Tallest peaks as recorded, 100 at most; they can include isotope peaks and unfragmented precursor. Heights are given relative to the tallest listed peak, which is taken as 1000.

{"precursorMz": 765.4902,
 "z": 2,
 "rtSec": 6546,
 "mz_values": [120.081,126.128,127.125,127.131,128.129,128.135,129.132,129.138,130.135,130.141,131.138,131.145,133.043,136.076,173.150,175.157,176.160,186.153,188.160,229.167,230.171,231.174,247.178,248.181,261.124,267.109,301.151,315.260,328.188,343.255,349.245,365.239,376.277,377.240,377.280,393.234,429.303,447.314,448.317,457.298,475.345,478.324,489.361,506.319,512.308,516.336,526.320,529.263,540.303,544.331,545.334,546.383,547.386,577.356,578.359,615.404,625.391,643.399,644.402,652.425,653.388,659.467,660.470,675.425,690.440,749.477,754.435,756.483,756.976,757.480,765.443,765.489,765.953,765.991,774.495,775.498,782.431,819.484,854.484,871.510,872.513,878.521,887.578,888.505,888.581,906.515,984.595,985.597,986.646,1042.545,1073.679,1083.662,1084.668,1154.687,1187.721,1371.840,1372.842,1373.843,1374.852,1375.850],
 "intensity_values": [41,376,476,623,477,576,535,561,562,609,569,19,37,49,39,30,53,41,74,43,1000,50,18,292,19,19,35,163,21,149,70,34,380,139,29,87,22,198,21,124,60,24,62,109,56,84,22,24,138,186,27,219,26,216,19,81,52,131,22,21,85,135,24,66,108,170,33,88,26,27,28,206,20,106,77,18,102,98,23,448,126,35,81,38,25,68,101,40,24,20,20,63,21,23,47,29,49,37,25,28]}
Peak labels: tag ion 230.17 | tag reporter 127.13 | tag reporter 130.14 | tag reporter 128.14 | tag reporter 131.14 | tag reporter 130.14 | tag reporter 129.14 | tag reporter 129.13 | tag reporter 128.13 | tag reporter 127.13 | b6 871.51 | y1 376.28 | tag reporter 126.13 | y3 546.38 | precursor(2+) 765.49 | y2 447.31 | b3 544.33 | a1 315.26 | b1 343.26 | y4 659.47 | b4 643.40 | b6 isotope 872.51 | b2 457.30 | precursor(2+) isotope 765.99 | b7 984.60 | b5 756.48 | a3 516.34 | y6 887.58 | a4 615.40 | y5 774.50 | b8 1083.66 | b4-18 625.39 | tag ion isotope 231.17 | y9 1187.72 | b7 isotope 985.60 | internal-NSV 301.15 | y1 isotope 377.28 | b5 isotope 757.48 | b3 isotope 545.33 | y3 isotope 547.39 | y6 isotope 888.58 | y4 isotope 660.47 | y7 986.65 | b6-17 854.48 | b3-18 526.32 | a2 429.30 | b4 isotope 644.40 | internal-VLD 328.19 | y2 isotope 448.32 | b8 isotope 1084.67 | y8 1073.68 | tag reporter 131.15 | y5 isotope 775.50
Assignment: (tmt)-INSVLDIVAK(tmt), 99%
Protein: Raftlin-2 (Rftn2, Q8CHX7)
Position in protein: 56-65
Organism: Mus musculus
Precursor neutral mass: 1528.966 Da
Likely also present: (tmt)-FYLEPYLK(tmt), 2+, precursor 765.96. Ions: y2 489.36 | b2 540.30 | y3 652.43 | b3 653.39 | y4 749.48 | b4 782.43 | y5 878.52 | b6 1042.55

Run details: Sample source (organism): Mus musculus. Sample details: material: spinal cord, Triton X-100 insoluble fraction; extract: 0.5% Triton X-100 insoluble fraction. Peptides were generated by digestion with trypsin. MS used: Orbitrap Fusion Lumos.